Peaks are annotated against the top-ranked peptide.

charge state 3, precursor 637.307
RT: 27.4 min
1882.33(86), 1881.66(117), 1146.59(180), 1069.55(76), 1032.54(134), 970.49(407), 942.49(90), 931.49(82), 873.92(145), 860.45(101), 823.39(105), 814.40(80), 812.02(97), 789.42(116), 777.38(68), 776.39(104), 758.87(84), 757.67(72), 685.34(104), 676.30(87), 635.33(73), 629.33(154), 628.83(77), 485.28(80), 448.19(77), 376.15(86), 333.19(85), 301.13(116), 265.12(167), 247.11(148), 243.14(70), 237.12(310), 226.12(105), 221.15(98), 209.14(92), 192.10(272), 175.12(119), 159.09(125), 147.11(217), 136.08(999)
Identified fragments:
| m/z | ion |
|---|---|
| 136.08 | imm. Y |
| 147.11 | y1 |
| 237.12 | a2 |
| 247.11 | b2-H2O |
| 265.12 | b2 |
| 301.13 | internal YH |
| 376.15 | b3-H2O |
| 448.19 | internal FYH |
| 635.33 | y6 |
| 685.34 | y12++ |
| 758.87 | y13++ |
| 814.40 | y14-H2O++ |
| 823.39 | y14++ |
| 873.92 | y15++ |
| 970.49 | y9 |
| 1069.55 | y10 |
Proposed peptide: YTEFYHVPTHSDASKK
Conf.: high
Mods: none
Intensity explained: 55%
Source protein: PDZ and LIM domain protein 5 (PDLIM5, Q96HC4)
Position in protein: 247-262
Organism: Homo sapiens
Precursor neutral mass: 1908.899 Da
Apparently also in the isolation window: KNTAASLQQWK (2+), giving b2 243.14, y2 333.19, y6 789.42, b9 942.49, y9 1032.54, y10 1146.59

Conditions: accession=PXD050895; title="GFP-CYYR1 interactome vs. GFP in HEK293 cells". The analysed material came from Homo sapiens. Recorded for this sample: strain: HEK293; material: cell lysate; extract: GFP-Trap affinity pull-down. Enzyme: trypsin. Measured on Q Exactive HF-X (HCD).